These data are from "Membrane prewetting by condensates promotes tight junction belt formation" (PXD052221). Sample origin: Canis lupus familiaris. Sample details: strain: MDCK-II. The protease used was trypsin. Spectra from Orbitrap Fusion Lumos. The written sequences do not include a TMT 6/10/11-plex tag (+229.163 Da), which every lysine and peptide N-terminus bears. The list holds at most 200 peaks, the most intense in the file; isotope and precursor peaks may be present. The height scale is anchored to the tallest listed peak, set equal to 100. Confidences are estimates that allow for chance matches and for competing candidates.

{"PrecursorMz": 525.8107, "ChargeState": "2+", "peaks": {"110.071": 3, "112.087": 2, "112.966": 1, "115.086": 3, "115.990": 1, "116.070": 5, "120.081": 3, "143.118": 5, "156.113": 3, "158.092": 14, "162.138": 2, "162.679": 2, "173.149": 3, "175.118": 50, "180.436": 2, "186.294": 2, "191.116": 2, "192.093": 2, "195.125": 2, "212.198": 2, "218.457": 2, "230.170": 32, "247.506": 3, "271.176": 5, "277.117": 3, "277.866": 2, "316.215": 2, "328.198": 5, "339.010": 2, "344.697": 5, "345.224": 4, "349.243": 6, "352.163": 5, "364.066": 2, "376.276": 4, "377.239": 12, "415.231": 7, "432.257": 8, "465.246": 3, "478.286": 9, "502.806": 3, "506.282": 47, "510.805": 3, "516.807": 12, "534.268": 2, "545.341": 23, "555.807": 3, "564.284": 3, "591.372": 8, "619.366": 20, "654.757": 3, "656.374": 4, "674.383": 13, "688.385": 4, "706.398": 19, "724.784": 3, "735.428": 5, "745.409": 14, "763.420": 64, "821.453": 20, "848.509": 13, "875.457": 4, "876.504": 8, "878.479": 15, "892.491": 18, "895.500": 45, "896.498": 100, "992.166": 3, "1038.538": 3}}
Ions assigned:
112.087  R-NH3 immonium
120.081  F immonium
158.092  y1-NH3
175.118  y1
230.170  whole tag
271.176  y2-NH3
328.198  y3-NH3
345.224  y3
349.243  a1
377.239  b1
415.231  y4-NH3
432.257  y4
478.286  a2
506.282  b2
516.807  p-H2O 2+
545.341  y5
591.372  a3
619.366  b3
656.374  y6-H2O
674.383  y6
688.385  b4-H2O
706.398  b4
735.428  a5
745.409  b5-H2O
763.420  b5
848.509  a6
876.504  b6
Proposed peptides:
#1 FEISGIR | medium, 80%
#2 FELSGLR | very low, 20%